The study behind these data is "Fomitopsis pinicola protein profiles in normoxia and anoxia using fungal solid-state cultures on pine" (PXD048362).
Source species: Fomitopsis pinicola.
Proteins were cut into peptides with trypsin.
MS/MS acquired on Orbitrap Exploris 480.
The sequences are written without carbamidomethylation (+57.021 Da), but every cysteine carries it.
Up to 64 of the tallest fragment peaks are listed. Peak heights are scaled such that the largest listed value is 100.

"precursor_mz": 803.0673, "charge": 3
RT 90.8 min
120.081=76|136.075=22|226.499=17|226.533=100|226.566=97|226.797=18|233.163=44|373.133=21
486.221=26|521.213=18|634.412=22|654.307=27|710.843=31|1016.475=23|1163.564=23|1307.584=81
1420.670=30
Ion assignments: 1016.475 [y8] | 1163.564 [y9 +F] | 1307.584 [y11 +GS] | 654.307 [y11^2+] | 1420.670 [y12 +I] | 710.843 [y12^2+] | 233.163 [a2] | 373.133 [int. QDE] | 486.221 [int. QDEI] | 120.081 [F immonium]
Likeliest peptide: IFQDEIQIIGSFAQTHCFPR
Estimated probability: 0.60
Not ruled out: nothing close